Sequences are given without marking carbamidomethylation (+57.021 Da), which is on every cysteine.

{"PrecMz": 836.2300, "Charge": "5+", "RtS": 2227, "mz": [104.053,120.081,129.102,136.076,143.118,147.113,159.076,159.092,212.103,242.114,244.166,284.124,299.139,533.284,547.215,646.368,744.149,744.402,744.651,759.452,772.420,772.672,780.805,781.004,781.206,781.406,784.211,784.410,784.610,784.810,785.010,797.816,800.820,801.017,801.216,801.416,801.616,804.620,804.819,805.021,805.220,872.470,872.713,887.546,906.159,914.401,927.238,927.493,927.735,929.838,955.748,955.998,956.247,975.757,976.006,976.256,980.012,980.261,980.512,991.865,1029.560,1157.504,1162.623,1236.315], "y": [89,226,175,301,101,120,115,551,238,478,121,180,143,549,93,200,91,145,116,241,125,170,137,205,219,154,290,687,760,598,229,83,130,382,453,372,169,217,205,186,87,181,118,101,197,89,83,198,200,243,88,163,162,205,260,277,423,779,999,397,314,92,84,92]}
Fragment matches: imm(M) at 104.053, imm(F) at 120.081, imm(Y) at 136.076, b2 at 159.076, imm(W) at 159.092, b3-H2O at 242.114, y4 at 533.284, internal PNGYD at 547.215, y5 at 646.368, y6 at 759.452, y32⁵⁺ at 784.410, y32⁵⁺ 13C at 784.610, y32⁵⁺ 13C2 at 784.810, y32⁵⁺ 13C3 at 785.010, y33⁵⁺ at 804.620, y33⁵⁺ 13C at 804.819, y33⁵⁺ 13C2 at 805.021, y33⁵⁺ 13C3 at 805.220, y20³⁺ at 872.470, y7 at 887.546, y21³⁺ at 906.159, y22³⁺ at 929.838, y23³⁺ at 991.865, y24³⁺ at 1029.560, y30³⁺ at 1236.315
Peptide: ASTPNGYDN[+0.9840]GIIWATWKTRWYSMKKTTMKIIPFNR [45%] or ASTPN[+0.9840]GYDNGIIWATWKTRWYSMKKTTMKIIPFNR [45%]
Protein match: Fibrinogen gamma chain (FGG, P02679)
Neutral mass: 4176.114 Da

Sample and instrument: The sample comes from Homo sapiens. Recorded for this sample: material: blood plasma; clinical group: obesity; extract: undepleted plasma digest. Cleavage enzyme: trypsin. Spectra were acquired by HCD fragmentation.